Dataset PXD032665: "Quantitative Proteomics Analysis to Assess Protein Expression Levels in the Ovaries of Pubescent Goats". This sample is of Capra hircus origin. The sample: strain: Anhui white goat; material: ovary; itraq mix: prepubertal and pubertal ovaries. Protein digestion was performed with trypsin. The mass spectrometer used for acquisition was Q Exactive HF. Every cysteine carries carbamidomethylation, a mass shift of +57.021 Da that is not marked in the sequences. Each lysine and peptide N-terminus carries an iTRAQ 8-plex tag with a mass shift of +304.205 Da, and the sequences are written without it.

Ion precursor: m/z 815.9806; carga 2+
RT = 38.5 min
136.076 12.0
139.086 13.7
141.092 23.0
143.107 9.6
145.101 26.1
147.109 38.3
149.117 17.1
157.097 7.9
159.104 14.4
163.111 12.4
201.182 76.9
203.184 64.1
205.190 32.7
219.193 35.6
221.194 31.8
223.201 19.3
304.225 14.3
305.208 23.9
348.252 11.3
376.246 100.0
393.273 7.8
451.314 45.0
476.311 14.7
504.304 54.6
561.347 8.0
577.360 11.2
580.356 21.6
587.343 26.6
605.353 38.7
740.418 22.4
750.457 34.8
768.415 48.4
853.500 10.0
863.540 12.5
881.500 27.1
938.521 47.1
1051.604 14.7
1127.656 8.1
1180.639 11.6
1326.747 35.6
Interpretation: AQTYLGIEK [0.99]
Chemical formula: C60[13C]14H123N17[15N]2O21
Theoretical neutral mass: 1629.9551 Da
Mass error: -5.2 ppm
Bond coverage: 8 of 8
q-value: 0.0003
Neutral mass: 1629.947 Da
Residues whose order the peaks leave open: none
Marked peaks: b1 (376.246); b2 (504.304); b4 (768.415); b6 (938.521); y1 (451.314); b3 (605.353); y4 (750.457); b5 (881.500); b3-18 (587.343); intact tag (305.208); a4 (740.418); y2 (580.356); b7 (1051.604); a2 (476.311); y5 (863.540); Y immonium (136.076); b8 (1180.639); a1 (348.252); a3 (577.360); a5 (853.500); y7 (1127.656)